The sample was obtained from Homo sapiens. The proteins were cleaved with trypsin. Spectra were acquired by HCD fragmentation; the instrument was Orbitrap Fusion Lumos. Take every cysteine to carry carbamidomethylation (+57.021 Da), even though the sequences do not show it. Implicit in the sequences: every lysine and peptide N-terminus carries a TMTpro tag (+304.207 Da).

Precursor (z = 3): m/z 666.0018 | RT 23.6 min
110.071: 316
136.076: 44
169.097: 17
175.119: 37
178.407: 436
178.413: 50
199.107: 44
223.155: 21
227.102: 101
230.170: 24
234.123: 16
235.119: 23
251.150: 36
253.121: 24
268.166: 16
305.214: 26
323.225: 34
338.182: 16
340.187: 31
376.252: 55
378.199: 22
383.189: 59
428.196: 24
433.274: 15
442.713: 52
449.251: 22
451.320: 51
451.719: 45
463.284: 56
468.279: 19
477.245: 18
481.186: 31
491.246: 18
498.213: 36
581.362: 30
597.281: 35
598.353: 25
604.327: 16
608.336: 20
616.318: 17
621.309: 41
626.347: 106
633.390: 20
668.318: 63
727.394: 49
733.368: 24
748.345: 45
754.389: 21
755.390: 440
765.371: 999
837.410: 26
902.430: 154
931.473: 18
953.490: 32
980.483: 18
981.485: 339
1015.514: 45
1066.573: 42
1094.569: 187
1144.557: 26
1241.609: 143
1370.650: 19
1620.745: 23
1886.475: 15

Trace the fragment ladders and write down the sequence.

For precursor m/z 666.0018 and charge 3+: neutral mass 1994.984 Da.

Here is the y series, read from the C-terminus and starting from water plus a proton (19.018):
y1 175.119: +156.101 = R
y2 338.182: +163.063 = Y
y3 498.213: +160.031 = C(+57.02)
y4 597.281: +99.068 = V
y5 668.318: +71.037 = A
y6 765.371: +97.053 = P
y7 902.430: +137.059 = H
y8 1015.514: +113.084 = L/I
y9 1144.557: +129.043 = E
y10 1241.609: +97.052 = P
y11 1370.650: +129.041 = E
y13 1620.745: +250.095 = a gap consistent with S + Y
Intact peptide (MH+) less the final y ion: 375.25 = A with the terminal +304.21

Start at 1.007 (a proton) and follow the b series from the N-terminus:
b1 376.252: +375.245 = A with the terminal +304.21
b2 463.284: +87.032 = S
b3 626.347: +163.063 = Y
b4 755.390: +129.043 = E
b6 981.485: +226.095 = a gap consistent with E + P
b7 1094.569: +113.084 = L/I

The spectrum is assigned to ASYEPELHPAVCYR, calculated mass 1994.984 Da. The mass differences alone cannot distinguish L from I.

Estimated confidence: high, 99%
Ion assignments: 110.071 -> immonium H | 136.076 -> immonium Y | 169.097 -> int(PA) | 175.119 -> y1 | 199.107 -> int(EP-CO) | 223.155 -> int(LH-CO) | 227.102 -> int(EP) | 235.119 -> int(HP) | 251.150 -> int(LH) | 268.166 -> int(PAV) | 305.214 -> whole tag | 338.182 -> y2 | 340.187 -> int(PEL) | 376.252 -> b1 | 383.189 -> y6^2 | 428.196 -> int(PAVC) | 451.719 -> y7^2 | 463.284 -> b2 | 477.245 -> int(PELH) | 481.186 -> y3-NH3 | 498.213 -> y3 | 597.281 -> y4 | 598.353 -> a3 | 608.336 -> b3-H2O | 616.318 -> b8^2 | 621.309 -> y10^2 | 626.347 -> b3 | 668.318 -> y5 | 727.394 -> a4 | 748.345 -> y6-NH3 | 755.390 -> b4 | 765.371 -> y6 | 902.430 -> y7 | 953.490 -> a6 | 981.485 -> b6 | 1015.514 -> y8 | 1066.573 -> a7 | 1094.569 -> b7 | 1144.557 -> y9 | 1241.609 -> y10 | 1370.650 -> y11 | 1620.745 -> y13